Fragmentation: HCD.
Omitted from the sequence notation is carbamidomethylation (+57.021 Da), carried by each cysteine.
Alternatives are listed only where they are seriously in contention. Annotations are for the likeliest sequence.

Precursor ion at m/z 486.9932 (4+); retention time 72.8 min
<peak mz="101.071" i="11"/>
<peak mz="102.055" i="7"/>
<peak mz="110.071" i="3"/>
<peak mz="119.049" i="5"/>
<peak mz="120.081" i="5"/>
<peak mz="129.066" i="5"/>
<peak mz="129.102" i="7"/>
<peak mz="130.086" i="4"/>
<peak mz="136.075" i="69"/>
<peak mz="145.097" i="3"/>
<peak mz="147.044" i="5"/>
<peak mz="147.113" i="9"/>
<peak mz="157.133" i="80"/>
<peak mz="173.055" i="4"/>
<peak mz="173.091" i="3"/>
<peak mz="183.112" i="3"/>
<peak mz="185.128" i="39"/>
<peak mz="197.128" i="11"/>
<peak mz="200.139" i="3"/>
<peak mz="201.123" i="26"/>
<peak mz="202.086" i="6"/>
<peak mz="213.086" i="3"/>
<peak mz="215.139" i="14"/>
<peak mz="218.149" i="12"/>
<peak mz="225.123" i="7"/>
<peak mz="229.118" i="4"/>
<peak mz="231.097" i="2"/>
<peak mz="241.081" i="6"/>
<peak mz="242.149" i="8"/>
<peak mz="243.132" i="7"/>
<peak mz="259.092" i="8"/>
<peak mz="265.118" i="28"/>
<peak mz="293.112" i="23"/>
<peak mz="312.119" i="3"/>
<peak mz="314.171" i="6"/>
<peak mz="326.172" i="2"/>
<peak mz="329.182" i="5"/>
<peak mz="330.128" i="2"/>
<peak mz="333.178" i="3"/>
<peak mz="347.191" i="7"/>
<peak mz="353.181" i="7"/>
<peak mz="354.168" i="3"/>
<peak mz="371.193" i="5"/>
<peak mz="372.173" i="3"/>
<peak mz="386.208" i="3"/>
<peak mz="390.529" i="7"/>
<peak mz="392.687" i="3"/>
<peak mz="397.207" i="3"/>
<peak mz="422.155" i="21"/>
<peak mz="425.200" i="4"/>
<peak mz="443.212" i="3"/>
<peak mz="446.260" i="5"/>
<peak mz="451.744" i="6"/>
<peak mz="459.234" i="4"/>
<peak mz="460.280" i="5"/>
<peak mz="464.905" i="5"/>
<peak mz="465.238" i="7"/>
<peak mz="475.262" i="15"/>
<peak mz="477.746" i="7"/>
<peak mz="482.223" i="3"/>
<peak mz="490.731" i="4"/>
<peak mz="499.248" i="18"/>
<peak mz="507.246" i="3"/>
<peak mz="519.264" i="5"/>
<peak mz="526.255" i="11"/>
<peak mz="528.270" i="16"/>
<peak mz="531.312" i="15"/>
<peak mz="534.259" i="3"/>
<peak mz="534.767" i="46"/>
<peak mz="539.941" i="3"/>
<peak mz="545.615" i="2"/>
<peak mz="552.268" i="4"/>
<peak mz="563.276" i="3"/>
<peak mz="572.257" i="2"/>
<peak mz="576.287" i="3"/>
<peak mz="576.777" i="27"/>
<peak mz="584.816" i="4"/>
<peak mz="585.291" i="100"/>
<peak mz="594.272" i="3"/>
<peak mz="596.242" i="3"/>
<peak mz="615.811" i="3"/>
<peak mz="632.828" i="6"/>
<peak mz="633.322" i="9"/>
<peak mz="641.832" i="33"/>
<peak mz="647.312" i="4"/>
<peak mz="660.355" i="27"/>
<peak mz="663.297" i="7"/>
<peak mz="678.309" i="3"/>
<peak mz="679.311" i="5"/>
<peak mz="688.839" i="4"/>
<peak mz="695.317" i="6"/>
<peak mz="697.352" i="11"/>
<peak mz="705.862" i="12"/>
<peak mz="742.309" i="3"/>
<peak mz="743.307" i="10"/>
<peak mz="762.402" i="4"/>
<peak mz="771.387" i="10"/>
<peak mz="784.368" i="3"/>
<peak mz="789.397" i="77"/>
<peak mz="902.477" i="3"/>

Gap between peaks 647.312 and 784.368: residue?
The residue mass of histidine (H) is 137.059, which matches the gap of 137.056.

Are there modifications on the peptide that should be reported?
Modifications to report: none.

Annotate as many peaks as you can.
y4 at 475.26, y6 +GD at 647.31, y7 +H at 784.37, y7 2+ at 392.69, y9 2+ +GR at 499.25, y10 2+ +A at 534.77, y11 2+ +T at 585.29, y11 3+ at 390.53, y12 2+ +I at 641.83, y13 2+ +Q at 705.86, y14 2+ +L at 762.40, b2 +YE at 293.11, b3 +E at 422.16, b5 +LQ at 663.30, y9-NH3 2+ at 490.73, y10-NH3 2+ at 526.26, y11-H2O 2+ at 576.29, y11-NH3 2+ at 576.78, y12-H2O 2+ at 632.83, y12-NH3 2+ at 633.32, y13-NH3 2+ at 697.35, a2 at 265.12, AG internal at 129.07, TA-CO internal at 145.10, GD internal at 173.06, TA internal at 173.09, IT-H2O internal at 197.13, IT internal at 215.14, EL-H2O internal at 225.12, EE-CO internal at 231.10, EE-H2O internal at 241.08, LQ internal at 242.15, EL internal at 243.13, EE internal at 259.09, ELQ-H2O internal at 353.18, EEL-H2O internal at 354.17, ELQ internal at 371.19, EEL internal at 372.17, immonium Q at 101.07, immonium E at 102.06, immonium H at 110.07, immonium Y at 136.08

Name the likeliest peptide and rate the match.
{"YEELQITAGRHGDSVRN": "99%"}

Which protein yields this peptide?
Keratin, type II cytoskeletal 1 (KRT1, P04264), residues 377 to 393.

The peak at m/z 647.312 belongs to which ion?
m/z 647.312 is due to y6, that is, the last 6 residues (GDSVRN), charge 1+.

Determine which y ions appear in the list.
y4, y6, y7, y9, y10, y11, y12, y13 and y14.

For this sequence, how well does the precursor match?
Compared with the calculated m/z (486.9935), the error amounts to -0.6 ppm.